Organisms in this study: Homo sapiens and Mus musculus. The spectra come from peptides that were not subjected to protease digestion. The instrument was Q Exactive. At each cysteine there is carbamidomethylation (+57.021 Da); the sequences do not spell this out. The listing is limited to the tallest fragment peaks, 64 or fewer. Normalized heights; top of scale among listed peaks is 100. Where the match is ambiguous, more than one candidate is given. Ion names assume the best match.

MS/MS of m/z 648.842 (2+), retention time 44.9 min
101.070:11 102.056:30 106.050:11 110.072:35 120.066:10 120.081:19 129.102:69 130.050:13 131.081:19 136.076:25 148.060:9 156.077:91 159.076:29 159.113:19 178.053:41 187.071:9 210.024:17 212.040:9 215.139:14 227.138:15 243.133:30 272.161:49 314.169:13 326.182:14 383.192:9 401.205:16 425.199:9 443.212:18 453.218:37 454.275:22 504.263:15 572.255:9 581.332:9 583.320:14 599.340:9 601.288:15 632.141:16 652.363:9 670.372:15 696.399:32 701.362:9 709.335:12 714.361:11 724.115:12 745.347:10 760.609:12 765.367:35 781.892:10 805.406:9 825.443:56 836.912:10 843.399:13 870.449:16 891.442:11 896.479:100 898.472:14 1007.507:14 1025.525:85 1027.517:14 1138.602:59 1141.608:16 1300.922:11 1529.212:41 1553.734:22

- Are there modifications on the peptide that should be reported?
  No modifications to list.

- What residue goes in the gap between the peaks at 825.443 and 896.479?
  Difference 71.036, in line with alanine (A) (residue mass 71.037).

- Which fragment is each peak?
  102.056,imm(E)
110.072,imm(H)
131.081,a2
156.077,y1
159.076,b2
215.139,int(IE-CO)
243.133,int(IE)
272.161,b3
314.169,int(AIE)
326.182,y3
383.192,b4-H2O
401.205,b4
443.212,int(IEAE)
454.275,y4
504.263,y9-H2O++
583.320,y5
601.288,b6
696.399,y6
714.361,b7
825.443,y7
843.399,b8
896.479,y8
1007.507,y9-H2O
1025.525,y9
1138.602,y10
1141.608,b11

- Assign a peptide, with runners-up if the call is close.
  SAIEAELEKVAH (very high, 99%)

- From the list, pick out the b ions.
  b2, b3, b4, b6, b7, b8 and b11.

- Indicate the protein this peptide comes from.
  Chromogranin-A (CHGA, P10645, Homo sapiens), residues 438 to 449 (shared; other genes: 1).

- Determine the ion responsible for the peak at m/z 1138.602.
  The signal at m/z 1138.602 is annotated y10: the last 10 residues (IEAELEKVAH), charge 1+.